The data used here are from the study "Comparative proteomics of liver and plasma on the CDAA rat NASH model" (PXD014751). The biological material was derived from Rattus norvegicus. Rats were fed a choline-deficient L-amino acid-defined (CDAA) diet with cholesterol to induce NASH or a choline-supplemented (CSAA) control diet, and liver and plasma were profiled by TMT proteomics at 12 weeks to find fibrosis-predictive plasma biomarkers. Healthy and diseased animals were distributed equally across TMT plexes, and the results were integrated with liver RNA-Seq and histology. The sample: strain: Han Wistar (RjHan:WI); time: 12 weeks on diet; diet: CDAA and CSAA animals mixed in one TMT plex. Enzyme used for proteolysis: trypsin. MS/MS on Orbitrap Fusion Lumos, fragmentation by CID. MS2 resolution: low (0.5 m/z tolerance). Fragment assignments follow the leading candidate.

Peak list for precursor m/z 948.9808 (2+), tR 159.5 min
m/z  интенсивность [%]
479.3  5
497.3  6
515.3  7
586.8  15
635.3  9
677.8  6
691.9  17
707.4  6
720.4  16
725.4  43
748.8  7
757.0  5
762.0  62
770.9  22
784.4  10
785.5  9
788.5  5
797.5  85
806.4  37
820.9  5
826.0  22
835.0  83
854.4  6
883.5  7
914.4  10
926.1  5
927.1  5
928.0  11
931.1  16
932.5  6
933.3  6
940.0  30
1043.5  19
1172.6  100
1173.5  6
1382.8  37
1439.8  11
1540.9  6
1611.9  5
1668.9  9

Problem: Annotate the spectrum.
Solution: 515.3 [y6], 725.4 [y8 +PL], 854.4 [y9 +E], 785.5 [b5], 914.4 [b6 +E], 1043.5 [b7 +E], 1172.6 [b8 +E], 586.8 [b8 2+], 635.3 [b9 2+ +P], 1382.8 [b10 +L], 691.9 [b10 2+], 1439.8 [b11 +G], 720.4 [b11 2+], 1540.9 [b12 +T], 770.9 [b12 2+], 1611.9 [b13 +A], 806.4 [b13 2+], 1668.9 [b14 +G], 835.0 [b14 2+], 883.5 [b15 2+ +P], 497.3 [y6-H2O], 707.4 [y8-H2O], 797.5 [b13-H2O 2+], 826.0 [b14-H2O 2+], 940.0 [precursor-H2O 2+], 1173.5 [b8 isotope]

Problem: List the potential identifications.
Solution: (tmt)-ISMSHEEEPLGTAGPL
Conf.: high

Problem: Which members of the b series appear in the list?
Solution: b5, b6, b7, b8, b9, b10, b11, b12, b13, b14 and b15.